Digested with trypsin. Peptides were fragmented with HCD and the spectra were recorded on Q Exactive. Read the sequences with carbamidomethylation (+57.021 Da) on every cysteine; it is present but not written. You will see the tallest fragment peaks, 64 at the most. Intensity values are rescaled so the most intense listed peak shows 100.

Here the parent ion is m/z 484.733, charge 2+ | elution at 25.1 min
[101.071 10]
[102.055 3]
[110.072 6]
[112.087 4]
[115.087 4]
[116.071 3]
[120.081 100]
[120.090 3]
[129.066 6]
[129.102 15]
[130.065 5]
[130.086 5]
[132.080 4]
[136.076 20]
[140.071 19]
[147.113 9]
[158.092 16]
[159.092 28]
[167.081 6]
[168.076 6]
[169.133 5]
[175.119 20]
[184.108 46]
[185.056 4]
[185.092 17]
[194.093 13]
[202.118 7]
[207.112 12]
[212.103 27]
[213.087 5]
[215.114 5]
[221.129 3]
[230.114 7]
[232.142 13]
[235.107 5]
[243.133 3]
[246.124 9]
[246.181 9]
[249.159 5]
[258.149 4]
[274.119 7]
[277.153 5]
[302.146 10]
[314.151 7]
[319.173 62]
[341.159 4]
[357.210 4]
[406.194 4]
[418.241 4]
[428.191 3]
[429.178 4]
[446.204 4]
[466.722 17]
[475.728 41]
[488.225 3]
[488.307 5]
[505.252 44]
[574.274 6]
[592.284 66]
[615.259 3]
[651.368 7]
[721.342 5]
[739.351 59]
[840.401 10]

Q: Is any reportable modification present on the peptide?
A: None.

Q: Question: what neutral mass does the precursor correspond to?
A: By the relation M = (m/z − 1.00728) × 2, M is 967.451 Da.

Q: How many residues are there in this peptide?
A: Number of residues: 8.

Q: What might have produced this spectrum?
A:
* QTFSWSGR 0.99

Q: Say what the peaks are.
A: y1 (175.119); y2 (232.142); y3 (319.173); y4 (505.252); y5 (592.284); y6 (739.351); y7 (840.401); b2 (230.114); y1-NH3 (158.092); y2-NH3 (215.114); y3-NH3 (302.146); y4-NH3 (488.225); y5-H2O (574.274); y6-H2O (721.342); b2-H2O (212.103); b2-NH3 (213.087); b4-H2O (446.204); a1 (101.071); a2 (202.118); prec-H2O^2+ (475.728); internal FS-CO (207.112); internal FS (235.107); internal SW-CO (246.124); internal SW (274.119); imm R-NH3 (112.087); imm F (120.081); imm W (159.092)

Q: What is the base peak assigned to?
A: It is imm F at m/z 120.081: the immonium ion of phenylalanine.